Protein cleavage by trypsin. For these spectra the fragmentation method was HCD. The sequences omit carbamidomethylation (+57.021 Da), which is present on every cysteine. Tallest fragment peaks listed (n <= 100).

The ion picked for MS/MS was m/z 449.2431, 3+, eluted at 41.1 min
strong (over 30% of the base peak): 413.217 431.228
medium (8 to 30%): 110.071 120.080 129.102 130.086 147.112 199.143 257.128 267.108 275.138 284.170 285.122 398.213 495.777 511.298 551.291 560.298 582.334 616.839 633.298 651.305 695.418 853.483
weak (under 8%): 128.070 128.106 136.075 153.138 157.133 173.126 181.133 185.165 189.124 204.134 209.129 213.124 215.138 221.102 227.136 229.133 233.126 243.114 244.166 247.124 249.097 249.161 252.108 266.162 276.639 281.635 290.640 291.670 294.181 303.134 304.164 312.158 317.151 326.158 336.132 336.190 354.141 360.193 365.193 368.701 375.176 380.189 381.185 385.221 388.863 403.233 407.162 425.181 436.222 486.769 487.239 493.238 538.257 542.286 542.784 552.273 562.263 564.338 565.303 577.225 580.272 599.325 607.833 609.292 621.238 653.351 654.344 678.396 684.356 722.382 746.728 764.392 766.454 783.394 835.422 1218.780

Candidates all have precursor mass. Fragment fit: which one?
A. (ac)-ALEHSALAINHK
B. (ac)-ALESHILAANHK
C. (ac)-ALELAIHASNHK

(ac)-ALEHSALAINHK, listed as A.

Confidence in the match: high, 99%
Peaks accounted for:
Imm-H	110.071
y1-18	129.102
y1-17	130.086
y1	147.112
a2	199.143
b2-18	209.129
b2	227.136
b4^2	247.124
internal EH-18	249.097
internal NH	252.108
y2-18	266.162
internal EH	267.108
b5-18^2	281.635
y2	284.170
b5^2	290.640
y5^2	291.670
b6-18^2	317.151
b6^2	326.158
internal EHS-18	336.132
internal EHS	354.141
internal INH	365.193
internal LEH	380.189
y3-17	381.185
y3	398.213
y9-18^2	486.769
b4	493.238
y9^2	495.777
y4	511.298
y10-18^2	551.291
a5	552.273
y10^2	560.298
b5-18	562.263
y5-17	565.303
b5	580.272
y5	582.334
y11-18^2	607.833
y11^2	616.839
b6-18	633.298
b6	651.305
y6-17	678.396
y6	695.418
b7	764.392
y7	766.454
b8	835.422
y8	853.483